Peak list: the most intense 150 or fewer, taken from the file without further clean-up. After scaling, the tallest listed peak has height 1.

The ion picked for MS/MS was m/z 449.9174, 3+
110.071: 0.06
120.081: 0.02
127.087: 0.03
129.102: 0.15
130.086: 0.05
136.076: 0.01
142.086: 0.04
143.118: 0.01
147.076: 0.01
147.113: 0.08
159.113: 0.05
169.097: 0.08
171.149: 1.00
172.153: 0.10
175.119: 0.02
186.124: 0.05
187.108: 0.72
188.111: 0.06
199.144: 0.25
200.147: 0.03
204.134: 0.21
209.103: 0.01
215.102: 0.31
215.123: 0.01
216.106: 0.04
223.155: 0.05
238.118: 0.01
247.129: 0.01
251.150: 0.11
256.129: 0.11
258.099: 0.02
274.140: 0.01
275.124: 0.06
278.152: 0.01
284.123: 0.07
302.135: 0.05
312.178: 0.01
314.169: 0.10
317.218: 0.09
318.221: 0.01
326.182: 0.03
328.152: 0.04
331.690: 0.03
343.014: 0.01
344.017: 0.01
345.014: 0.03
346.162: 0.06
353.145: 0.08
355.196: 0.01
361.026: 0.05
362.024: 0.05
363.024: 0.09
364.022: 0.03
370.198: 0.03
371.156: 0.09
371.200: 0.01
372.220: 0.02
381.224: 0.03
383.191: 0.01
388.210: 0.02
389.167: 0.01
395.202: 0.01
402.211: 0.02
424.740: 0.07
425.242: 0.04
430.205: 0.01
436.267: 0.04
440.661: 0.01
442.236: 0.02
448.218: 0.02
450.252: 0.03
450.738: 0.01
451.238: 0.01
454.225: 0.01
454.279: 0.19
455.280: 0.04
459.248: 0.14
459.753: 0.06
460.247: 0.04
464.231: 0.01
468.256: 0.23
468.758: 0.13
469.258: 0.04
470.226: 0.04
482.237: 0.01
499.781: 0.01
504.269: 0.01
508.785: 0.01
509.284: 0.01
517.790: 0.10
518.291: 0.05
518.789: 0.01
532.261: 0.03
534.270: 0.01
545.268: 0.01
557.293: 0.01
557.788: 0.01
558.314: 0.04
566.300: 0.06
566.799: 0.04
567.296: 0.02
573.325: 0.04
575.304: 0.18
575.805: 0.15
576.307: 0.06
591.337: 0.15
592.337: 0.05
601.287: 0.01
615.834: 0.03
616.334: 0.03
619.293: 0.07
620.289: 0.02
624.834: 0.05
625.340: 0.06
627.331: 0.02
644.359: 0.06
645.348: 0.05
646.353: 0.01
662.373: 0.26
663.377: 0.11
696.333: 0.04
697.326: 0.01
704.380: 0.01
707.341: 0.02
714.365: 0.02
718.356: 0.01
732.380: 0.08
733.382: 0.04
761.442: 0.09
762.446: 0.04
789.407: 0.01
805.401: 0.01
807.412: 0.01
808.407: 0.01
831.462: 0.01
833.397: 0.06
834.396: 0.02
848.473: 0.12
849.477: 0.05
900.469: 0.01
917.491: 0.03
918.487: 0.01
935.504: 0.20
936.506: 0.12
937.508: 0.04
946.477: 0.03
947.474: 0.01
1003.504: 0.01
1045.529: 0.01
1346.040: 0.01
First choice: VVN[+0.9840]VSSVAHHIGK (confidence 0.99)
Modifications: deamidation on N3 | Chemical formula: C59H98N18O18 | Calculated mass: 1346.7306 Da | Mass error: -0.2 ppm | Protein match: Retinol dehydrogenase 12 (RDH12, Q96NR8) | Protein's organism: Homo sapiens | Observed mass: 1346.730 Da
Interpreted peaks:
110.07: Imm-H
129.10: y1-H2O
130.09: y1-NH3
147.11: y1
159.11: y3(2+)
171.15: a2
172.15: a2+i
186.12: y2-H2O
187.11: y2-NH3
188.11: y2-NH3+i
199.14: b2
200.15: b2+i
204.13: y2
209.10: int. AH
215.10: int. VN[+0.9840]
216.11: int. VN[+0.9840]+i
223.16: int. HI-CO
247.13: int. HH-CO
251.15: int. HI
256.13: int. VSS-H2O
274.14: int. VSS
275.12: int. HH
284.12: int. N[+0.9840]VS-H2O
302.14: int. N[+0.9840]VS
314.17: b3
317.22: y3
318.22: y3+i
331.69: y6(2+)
346.16: int. AHH
381.22: y7(2+)
388.21: int. HHI
389.17: int. N[+0.9840]VSS
395.20: int. SVAH
424.74: y8(2+)
425.24: y8(2+)+i
436.27: y4-H2O
454.28: y4
455.28: y4+i
459.25: y9-H2O(2+)
459.75: y9-H2O(2+)+i
468.26: y9(2+)
468.76: y9(2+)+i
469.26: y9(2+)+2i
508.79: y10-H2O(2+)
509.28: y10-H2O(2+)+i
517.79: y10(2+)
518.29: y10(2+)+i
518.79: y10(2+)+2i
566.30: y11-H2O(2+)
566.80: y11-H2O(2+)+i
567.30: y11-H2O(2+)+2i
575.30: y11(2+)
575.81: y11(2+)+i
576.31: y11(2+)+2i
591.34: y5
592.34: y5+i
615.83: y12-H2O(2+)
616.33: y12-H2O(2+)+i
624.83: y12(2+)
625.34: y12(2+)+i
645.35: y6-NH3
646.35: y6-NH3+i
662.37: y6
663.38: y6+i
761.44: y7
762.45: y7+i
848.47: y8
849.48: y8+i
917.49: y9-H2O
918.49: y9-H2O+i
935.50: y9
936.51: y9+i
937.51: y9+2i

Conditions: The sample analysed here came from Homo sapiens. Peptides were generated by digestion with trypsin. How were the ions fragmented? By HCD.